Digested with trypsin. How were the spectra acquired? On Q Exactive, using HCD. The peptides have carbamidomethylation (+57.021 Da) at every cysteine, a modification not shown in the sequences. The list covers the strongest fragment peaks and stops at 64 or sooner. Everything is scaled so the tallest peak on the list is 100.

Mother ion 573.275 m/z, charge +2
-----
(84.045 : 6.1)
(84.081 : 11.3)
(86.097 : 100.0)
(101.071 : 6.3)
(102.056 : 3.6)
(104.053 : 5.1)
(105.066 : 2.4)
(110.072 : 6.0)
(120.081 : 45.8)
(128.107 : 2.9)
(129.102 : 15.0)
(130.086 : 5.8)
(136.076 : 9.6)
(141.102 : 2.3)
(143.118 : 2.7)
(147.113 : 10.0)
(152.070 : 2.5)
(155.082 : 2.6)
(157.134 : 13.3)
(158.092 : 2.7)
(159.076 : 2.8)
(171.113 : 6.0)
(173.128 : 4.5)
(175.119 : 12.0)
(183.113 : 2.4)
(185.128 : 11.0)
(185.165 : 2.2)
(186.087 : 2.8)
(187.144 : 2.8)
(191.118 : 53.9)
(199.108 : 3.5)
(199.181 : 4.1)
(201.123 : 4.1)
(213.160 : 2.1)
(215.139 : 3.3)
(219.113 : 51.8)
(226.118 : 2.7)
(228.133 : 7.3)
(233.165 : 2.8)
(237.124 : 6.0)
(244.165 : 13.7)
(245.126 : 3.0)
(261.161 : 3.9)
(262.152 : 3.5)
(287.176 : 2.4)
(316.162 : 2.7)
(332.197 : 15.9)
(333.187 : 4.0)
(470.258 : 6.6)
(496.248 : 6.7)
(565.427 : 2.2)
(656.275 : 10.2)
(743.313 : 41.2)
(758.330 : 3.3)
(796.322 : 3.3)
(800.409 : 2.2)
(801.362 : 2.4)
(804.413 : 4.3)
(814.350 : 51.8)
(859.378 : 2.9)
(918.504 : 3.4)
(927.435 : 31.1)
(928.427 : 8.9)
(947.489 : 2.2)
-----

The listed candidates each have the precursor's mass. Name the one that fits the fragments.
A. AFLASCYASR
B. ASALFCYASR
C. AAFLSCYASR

Select A (AFLASCYASR).

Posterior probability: 99%
What each peak is: L/I immonium (86.097), F immonium (120.081), Y immonium (136.076), internal LA-CO (157.134), y1-NH3 (158.092), internal AS (159.076), y1 (175.119), internal LA (185.128), a2 (191.118), b2 (219.113), internal FL-CO (233.165), y2-NH3 (245.126), internal FL (261.161), y2 (262.152), y3-NH3 (316.162), b3 (332.197), y3 (333.187), y4 (496.248), y5 (656.275), y6 (743.313), y7 (814.350), y8 (927.435)